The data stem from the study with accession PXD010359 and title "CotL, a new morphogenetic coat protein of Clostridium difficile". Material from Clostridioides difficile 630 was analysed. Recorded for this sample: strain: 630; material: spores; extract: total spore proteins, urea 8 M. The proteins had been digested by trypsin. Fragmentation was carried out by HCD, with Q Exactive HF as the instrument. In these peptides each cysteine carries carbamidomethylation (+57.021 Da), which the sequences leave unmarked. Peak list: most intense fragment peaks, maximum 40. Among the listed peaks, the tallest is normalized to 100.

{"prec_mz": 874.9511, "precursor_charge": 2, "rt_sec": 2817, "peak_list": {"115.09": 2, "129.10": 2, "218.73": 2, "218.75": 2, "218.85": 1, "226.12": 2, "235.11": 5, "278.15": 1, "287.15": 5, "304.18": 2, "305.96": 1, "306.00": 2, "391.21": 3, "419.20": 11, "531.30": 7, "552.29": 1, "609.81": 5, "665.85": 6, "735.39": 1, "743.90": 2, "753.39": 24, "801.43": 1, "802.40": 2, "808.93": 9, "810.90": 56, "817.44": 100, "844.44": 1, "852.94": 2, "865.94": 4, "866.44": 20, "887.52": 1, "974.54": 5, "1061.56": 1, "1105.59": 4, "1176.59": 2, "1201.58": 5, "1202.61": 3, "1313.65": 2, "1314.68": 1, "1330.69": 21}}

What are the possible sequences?
DFRPQMSTVRPGVMK - 0.99

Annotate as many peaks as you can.
y2 (278.15) | y5 (531.30) | y9 (974.54) | y10 (1105.59) | y12 (1330.69) | y12²⁺ (665.85) | y13²⁺ (743.90) | y14²⁺ (817.44) | b3 (419.20) | b10²⁺ (609.81) | y1-H2O (129.10) | y13-NH3²⁺ (735.39) | y14-NH3²⁺ (808.93) | b10-NH3 (1201.58) | a2 (235.11) | a3 (391.21) | prec-H2O²⁺ (865.94) | prec-NH3²⁺ (866.44) | PQ internal (226.12) | FR internal (304.18)

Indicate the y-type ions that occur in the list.
y2, y5, y9, y10, y12, y13 and y14.